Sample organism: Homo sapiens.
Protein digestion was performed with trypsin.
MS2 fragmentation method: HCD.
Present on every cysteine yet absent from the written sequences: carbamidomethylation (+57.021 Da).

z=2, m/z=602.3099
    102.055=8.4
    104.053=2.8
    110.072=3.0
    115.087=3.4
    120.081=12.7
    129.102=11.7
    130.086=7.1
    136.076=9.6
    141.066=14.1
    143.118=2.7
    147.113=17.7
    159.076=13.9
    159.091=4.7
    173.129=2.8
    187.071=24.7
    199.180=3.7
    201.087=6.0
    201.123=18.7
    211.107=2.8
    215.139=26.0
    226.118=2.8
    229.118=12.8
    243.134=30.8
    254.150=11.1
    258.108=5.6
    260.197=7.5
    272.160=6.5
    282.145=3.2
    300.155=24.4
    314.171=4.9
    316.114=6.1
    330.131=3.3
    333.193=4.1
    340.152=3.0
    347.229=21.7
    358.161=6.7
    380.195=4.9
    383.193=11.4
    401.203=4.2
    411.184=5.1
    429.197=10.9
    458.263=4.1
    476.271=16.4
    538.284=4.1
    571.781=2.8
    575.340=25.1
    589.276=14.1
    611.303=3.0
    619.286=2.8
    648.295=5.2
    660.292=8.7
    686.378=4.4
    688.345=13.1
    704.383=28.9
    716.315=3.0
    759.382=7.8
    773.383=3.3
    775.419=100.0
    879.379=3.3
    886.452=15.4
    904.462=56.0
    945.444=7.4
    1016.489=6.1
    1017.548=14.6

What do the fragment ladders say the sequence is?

Given a precursor m/z of 602.3099 and a charge of 2+, the neutral mass equals 1202.605 Da.

The y series is read from the C-terminus and starts from water plus a proton (19.018):
y1 147.113: +128.095 = K
y2 260.197: +113.084 = L/I
y3 347.229: +87.032 = S
y4 476.271: +129.042 = E
y5 575.340: +99.069 = V
y6 704.383: +129.043 = a gap consistent with E
y7 775.419: +71.036 = A
y8 904.462: +129.043 = E
y9 1017.548: +113.086 = L/I
Taking the last y ion from MH+ leaves 186.06 = a mass that would fit W, or A + D, or E + G

b-ion ladder, read starting at the N-terminus, from a single proton (1.007):
b? 187.071: +186.064 = a mass that would fit W, or A + D, or E + G
b? 300.155: +113.084 = L/I
b? 429.197: +129.042 = E

What the steps support is {186.064}LEA{129.043}VESLK; they leave the rest open. L is written for L/I.

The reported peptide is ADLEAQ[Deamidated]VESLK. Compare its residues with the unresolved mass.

The gap of 186.064 is AD, calculated 186.064.
The gap of 129.043 is Q[Deamidated], calculated 129.043.
Whole peptide: calculated 1202.603 Da, measured 1202.605.

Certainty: very high, 99%
Peak identities:
- 102.055: imm(E)
- 129.102: y1-H2O
- 130.086: y1-NH3
- 147.113: y1
- 159.076: a2
- 173.129: SL-CO internal
- 187.071: b2
- 201.087: EA internal
- 201.123: SL internal
- 215.139: LE-CO internal
- 229.118: DL internal
- 243.134: LE internal
- 260.197: y2
- 272.160: a3
- 282.145: b3-H2O
- 300.155: b3
- 314.171: LEA internal
- 330.131: EAQ[Deamidated] internal
- 340.152: DLE-H2O internal
- 347.229: y3
- 358.161: DLE internal
- 401.203: a4
- 411.184: b4-H2O
- 429.197: b4
- 458.263: y4-H2O
- 476.271: y4
- 575.340: y5
- 686.378: y6-H2O
- 704.383: y6
- 775.419: y7
- 886.452: y8-H2O
- 904.462: y8
- 1017.548: y9